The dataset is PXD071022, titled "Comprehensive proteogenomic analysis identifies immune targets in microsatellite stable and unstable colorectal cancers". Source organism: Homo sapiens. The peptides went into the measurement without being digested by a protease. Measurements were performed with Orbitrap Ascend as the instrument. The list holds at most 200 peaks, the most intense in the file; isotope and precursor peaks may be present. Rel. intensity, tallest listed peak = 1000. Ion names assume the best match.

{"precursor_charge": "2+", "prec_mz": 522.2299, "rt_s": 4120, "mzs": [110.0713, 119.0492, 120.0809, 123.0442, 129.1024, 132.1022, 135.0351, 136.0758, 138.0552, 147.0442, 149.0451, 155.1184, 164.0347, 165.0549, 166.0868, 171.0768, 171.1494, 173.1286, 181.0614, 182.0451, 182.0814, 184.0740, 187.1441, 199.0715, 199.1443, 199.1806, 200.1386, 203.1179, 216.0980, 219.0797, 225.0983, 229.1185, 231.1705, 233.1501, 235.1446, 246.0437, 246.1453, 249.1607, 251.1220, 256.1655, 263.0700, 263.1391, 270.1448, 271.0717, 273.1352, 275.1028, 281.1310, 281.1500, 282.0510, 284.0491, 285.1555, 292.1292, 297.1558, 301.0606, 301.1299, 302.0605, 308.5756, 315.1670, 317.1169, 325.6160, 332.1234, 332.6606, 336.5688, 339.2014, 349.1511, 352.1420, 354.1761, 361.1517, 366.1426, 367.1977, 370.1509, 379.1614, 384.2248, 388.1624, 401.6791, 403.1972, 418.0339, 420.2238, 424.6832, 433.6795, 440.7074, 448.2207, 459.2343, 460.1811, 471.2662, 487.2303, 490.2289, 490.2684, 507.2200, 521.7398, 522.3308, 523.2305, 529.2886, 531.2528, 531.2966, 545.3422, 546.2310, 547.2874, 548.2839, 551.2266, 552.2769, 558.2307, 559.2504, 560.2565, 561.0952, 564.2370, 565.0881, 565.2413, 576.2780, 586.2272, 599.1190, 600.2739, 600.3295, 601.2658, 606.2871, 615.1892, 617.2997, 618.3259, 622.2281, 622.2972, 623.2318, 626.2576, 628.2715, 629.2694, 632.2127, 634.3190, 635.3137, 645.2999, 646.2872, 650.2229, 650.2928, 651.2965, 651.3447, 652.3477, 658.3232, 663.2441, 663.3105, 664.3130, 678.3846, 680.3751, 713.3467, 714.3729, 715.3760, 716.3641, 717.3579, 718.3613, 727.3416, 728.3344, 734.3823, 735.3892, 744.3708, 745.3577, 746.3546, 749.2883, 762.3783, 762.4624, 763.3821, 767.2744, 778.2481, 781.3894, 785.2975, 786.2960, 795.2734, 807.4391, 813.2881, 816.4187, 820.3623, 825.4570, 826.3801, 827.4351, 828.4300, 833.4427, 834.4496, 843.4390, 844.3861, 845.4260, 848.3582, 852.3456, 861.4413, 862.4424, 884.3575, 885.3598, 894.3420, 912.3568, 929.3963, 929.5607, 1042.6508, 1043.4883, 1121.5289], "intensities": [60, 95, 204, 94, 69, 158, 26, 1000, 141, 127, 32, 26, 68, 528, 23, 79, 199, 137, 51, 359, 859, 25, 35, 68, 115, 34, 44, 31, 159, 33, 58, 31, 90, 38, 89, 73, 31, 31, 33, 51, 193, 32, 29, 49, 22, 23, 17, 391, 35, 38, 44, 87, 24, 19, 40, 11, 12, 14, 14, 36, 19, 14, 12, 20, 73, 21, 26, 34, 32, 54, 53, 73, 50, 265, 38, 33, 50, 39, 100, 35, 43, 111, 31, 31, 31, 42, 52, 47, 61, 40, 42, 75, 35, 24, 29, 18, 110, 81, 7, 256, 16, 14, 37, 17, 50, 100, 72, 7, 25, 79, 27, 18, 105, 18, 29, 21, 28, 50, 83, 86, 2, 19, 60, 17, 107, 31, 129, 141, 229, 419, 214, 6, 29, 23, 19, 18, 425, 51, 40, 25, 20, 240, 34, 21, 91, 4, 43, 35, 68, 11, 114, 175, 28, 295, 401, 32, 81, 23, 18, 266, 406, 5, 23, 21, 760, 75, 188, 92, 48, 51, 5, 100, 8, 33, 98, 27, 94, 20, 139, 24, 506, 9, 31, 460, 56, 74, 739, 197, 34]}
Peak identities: 132.1022 -> y1+ +L, 231.1705 -> y2+ +V, 531.2966 -> y4+ +HY, 618.3259 -> y5+ +S, 781.3894 -> y6+ +Y, 263.0700 -> b2+ +DM(ox), 650.2229 -> b5+ +YSH, 325.6160 -> b5++, 813.2881 -> b6+ +Y, 912.3568 -> b7+ +V, 199.0715 -> b2-CH4SO+, 586.2272 -> b5-CH4SO+, 632.2127 -> b5-H2O+, 749.2883 -> b6-CH4SO+, 795.2734 -> b6-H2O+, 848.3582 -> b7-CH4SO+, 894.3420 -> b7-H2O+, 622.2281 -> a5+, 785.2975 -> a6+, 884.3575 -> a7+, 490.2289 -> prec-CH4SO++, 370.1509 -> int(YSH-H2O), 388.1624 -> int(YSH), 487.2303 -> int(SHYV), 551.2266 -> int(YSHY), 110.0713 -> imm H, 136.0758 -> imm Y, 623.2318 -> a5+ M+1, 786.2960 -> a6+ M+1, 885.3598 -> a7+ M+1
Peptide candidates:
  DM(ox)YSHYVL (99%)
Mods: oxidation on M2; Formula: C47H66N10O15S; Theoretical neutral mass: 1042.4430 Da; Error: +2.2 ppm; Intensity explained: 33%; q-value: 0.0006; Measured neutral mass: 1042.445 Da; Stretches of unproven order: D1-M2
Likely also present: SQYQGVVVY, 2+, precursor 521.76. Ions: 182.0814 -> y1+, 216.0980 -> b2+, 281.1500 -> y2+, 379.1614 -> b3+, 507.2200 -> b4+, 663.3105 -> b6+, 762.3783 -> b7+, 827.4351 -> y7+